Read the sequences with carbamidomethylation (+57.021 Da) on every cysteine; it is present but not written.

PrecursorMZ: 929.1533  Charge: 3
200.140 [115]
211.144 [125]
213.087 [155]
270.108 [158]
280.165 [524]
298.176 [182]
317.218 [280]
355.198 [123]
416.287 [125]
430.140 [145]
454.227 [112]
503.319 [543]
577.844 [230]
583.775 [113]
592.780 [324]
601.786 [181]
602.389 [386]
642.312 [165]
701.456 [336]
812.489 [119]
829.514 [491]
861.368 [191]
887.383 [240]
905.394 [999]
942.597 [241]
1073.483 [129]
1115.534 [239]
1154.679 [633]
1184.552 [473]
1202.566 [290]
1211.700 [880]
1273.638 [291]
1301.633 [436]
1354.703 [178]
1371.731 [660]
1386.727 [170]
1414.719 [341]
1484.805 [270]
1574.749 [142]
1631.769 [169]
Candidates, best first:
* SDTQRDTTPLSVLCGPDIQVVSVGIK: confident, 99%
Molecular formula: C118H201N33O42S
Error: +1.9 ppm
Intensity explained: 94%
Bond coverage: 14 of 25
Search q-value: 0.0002
Measured neutral mass: 2784.438 Da
Residues the ladder does not order: S1-T8, P9-L10, P16-D17, G24-K26
Explained peaks:
- int PL, 211.144
- int PD, 213.087
- int GPD, 270.108
- int PLS-18, 280.165
- int PLS, 298.176
- y3, 317.218
- y4, 416.287
- int CGPD, 430.140
- int PDIQ, 454.227
- y5, 503.319
- y11(2+), 577.844
- b11-18(2+), 592.780
- b11(2+), 601.786
- y6, 602.389
- b12-18(2+), 642.312
- y7, 701.456
- y8-17, 812.489
- y8, 829.514
- b8-18, 887.383
- b8, 905.394
- y9, 942.597
- b10, 1115.534
- y11, 1154.679
- b11-18, 1184.552
- b11, 1202.566
- y12, 1211.700
- a12, 1273.638
- b12, 1301.633
- y13-17, 1354.703
- y13, 1371.731
- a13, 1386.727
- b13, 1414.719
- y14, 1484.805
- b14, 1574.749
- b15, 1631.769

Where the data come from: The origin of the sample is Sus scrofa domesticus. Experimental condition: material: decellularized heart extracellular matrix hydrogel. The sample was digested using trypsin. Tandem mass spectra were obtained on Q Exactive HF by means of HCD fragmentation.